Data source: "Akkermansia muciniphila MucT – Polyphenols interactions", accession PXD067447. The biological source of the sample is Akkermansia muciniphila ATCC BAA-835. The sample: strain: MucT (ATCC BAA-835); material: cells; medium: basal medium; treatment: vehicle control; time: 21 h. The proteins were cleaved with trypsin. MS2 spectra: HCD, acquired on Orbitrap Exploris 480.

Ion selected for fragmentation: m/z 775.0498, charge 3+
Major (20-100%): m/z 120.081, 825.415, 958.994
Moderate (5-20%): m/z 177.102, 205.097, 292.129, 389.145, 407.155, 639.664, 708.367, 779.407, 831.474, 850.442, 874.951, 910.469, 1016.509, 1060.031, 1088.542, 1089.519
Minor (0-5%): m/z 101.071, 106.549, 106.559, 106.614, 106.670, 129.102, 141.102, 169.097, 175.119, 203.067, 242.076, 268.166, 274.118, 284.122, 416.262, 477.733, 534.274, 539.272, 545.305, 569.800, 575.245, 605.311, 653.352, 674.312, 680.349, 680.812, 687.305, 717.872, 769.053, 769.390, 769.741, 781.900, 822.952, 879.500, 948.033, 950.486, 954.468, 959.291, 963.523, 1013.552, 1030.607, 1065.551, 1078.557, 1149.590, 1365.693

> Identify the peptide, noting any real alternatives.
#1 FGSDPAVSQERADIAAYEAAVR: 99%

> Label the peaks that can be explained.
m/z 101.07: imm Q
m/z 120.08: imm F
m/z 141.10: internal-PA-CO
m/z 169.10: internal-PA
m/z 175.12: y1
m/z 177.10: a2
m/z 203.07: internal-SD
m/z 205.10: b2
m/z 268.17: internal-PAV
m/z 274.12: b3-H2O
m/z 284.12: internal-DPA
m/z 292.13: b3
m/z 389.15: b4-H2O
m/z 407.16: b4
m/z 416.26: y4
m/z 545.31: y5
m/z 575.25: b6
m/z 653.35: y12^2
m/z 674.31: b7
m/z 680.81: b13^2
m/z 708.37: y6
m/z 717.87: y13^2
m/z 769.05: prec-H2O^3
m/z 769.39: prec-H2O^3 isotope
m/z 779.41: y7
m/z 781.90: y14^2
m/z 825.42: y15^2
m/z 850.44: y8
m/z 874.95: y16^2
m/z 910.47: y17^2
m/z 950.49: y18-NH3^2
m/z 958.99: y18^2
m/z 963.52: y9
m/z 1016.51: y19^2
m/z 1060.03: y20^2
m/z 1078.56: y10
m/z 1088.54: y21^2
m/z 1149.59: y11